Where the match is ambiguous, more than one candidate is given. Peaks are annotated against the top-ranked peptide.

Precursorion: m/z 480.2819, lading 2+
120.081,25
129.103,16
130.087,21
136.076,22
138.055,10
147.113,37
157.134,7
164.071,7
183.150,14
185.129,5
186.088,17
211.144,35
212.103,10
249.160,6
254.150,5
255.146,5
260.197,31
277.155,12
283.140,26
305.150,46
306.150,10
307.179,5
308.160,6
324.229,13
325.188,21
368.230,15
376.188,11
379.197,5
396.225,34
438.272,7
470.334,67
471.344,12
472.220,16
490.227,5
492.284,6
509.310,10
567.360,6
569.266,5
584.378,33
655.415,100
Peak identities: y1 147.113 | y2 260.197 | y4 470.334 | y5 584.378 | y6 655.415 | b2 305.150 | b3 376.188 | b4 490.227 | y1-H2O 129.103 | y1-NH3 130.087 | b4-H2O 472.220 | a1 164.071 | a2 277.155 | internal LA-CO 157.134 | internal PL-CO 183.150 | internal LA 185.129 | internal AN 186.088 | internal PL 211.144 | internal NP 212.103 | internal ANP 283.140 | internal PLI 324.229 | internal NPL 325.188 | internal LANP 396.225 | internal NPLI 438.272 | immonium Y 136.076
Peptide: (+27.99)-YLANPLIK
Probability: 0.80
Other contenders: none in contention
Observed mass: 958.549 Da

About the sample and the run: Sample details: organism: Undaria pinnatifida; medium: Provasoli enriched seawater; extract: acid-extracted histones, in-gel trypsin digest; method: Orbitrap Astral, data-dependent acquisition. Proteins were subjected to digestion with trypsin. Peptides were fragmented with HCD.